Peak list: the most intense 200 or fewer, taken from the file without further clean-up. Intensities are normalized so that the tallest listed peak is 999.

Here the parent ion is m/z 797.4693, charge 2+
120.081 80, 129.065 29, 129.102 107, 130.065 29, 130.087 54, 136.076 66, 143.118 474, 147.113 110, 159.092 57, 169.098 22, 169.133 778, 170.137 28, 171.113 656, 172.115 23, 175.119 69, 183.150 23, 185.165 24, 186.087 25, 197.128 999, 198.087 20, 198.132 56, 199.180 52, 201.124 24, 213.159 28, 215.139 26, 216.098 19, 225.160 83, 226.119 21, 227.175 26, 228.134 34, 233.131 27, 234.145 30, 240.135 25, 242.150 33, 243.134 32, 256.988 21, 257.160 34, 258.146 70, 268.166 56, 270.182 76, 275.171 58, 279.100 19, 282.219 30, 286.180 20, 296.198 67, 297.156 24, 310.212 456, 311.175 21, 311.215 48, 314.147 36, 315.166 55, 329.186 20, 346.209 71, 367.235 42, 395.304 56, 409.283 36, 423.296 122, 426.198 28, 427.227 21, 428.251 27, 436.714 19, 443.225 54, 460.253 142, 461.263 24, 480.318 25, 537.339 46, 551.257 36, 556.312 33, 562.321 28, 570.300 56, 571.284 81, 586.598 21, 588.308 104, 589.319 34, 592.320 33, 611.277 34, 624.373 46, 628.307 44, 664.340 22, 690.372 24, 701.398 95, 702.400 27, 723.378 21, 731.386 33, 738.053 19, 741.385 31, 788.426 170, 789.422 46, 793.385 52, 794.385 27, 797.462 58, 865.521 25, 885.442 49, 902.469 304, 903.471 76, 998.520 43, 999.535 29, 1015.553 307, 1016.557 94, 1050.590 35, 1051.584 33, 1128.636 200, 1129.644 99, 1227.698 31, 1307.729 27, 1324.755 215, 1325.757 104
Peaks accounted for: y1 +K (147.113); y2 +Q (275.171); y3 +A (346.209); y4 +N (460.253); y5 +Q (588.308); y6 +L (701.398); y7 +S (788.426); y8 +N (902.469); y9 +L (1015.553); y10 +I (1128.636); y11 +V (1227.698); y12 +P (1324.755); b2 +AV (171.113); b3 +V (270.182); b4 +P (367.235); y1-H2O (129.102); y1-NH3 (130.087); y2-H2O (257.160); y2-NH3 (258.146); y4-NH3 (443.225); y5-NH3 (571.284); y8-NH3 (885.442); y9-NH3 (998.520); y10-NH3^2+ (556.312); y12-NH3 (1307.729); a2 (143.118); int. VP-CO (169.133); int. VI-CO (185.165); int. NA (186.087); int. VP (197.128); int. IL-CO (199.180); int. SL (201.124); int. VI (213.159); int. IL (227.175); int. LN (228.134); int. LQ (242.150); int. VVP (296.198); int. LNS-H2O (297.156); int. PVI (310.212); int. QNA (314.147); int. LNS (315.166); int. VPVI (409.283); int. PVIL (423.296); int. LQNA (427.227); int. ILNS (428.251); int. PVILN (537.339); int. PVILNS (624.373); int. VP-CO isotope (170.137); b2 isotope (172.115); int. VP isotope (198.132); int. PVI isotope (311.215); y6 isotope (702.400); y8 isotope (903.471); y9 isotope (1016.557); y10 isotope (1129.644); y12 isotope (1325.757)
Likeliest peptide: AVVPVILNSLQNAQK [almost certain]
Modifications: none | Precursor error: -0.6 ppm | Explained intensity: 80% | Protein: Translation elongation factor EF-3 (CEF3, A0A9P8SP00) | Species: Aspergillus fumigatus | Order not shown by the fragments: A1-V2

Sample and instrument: Derived from Aspergillus fumigatus CEA10. Experimental condition: strain: CEA10; extract: SDS buffer extract. The proteins underwent trypsin digestion. Data were collected on Q Exactive HF.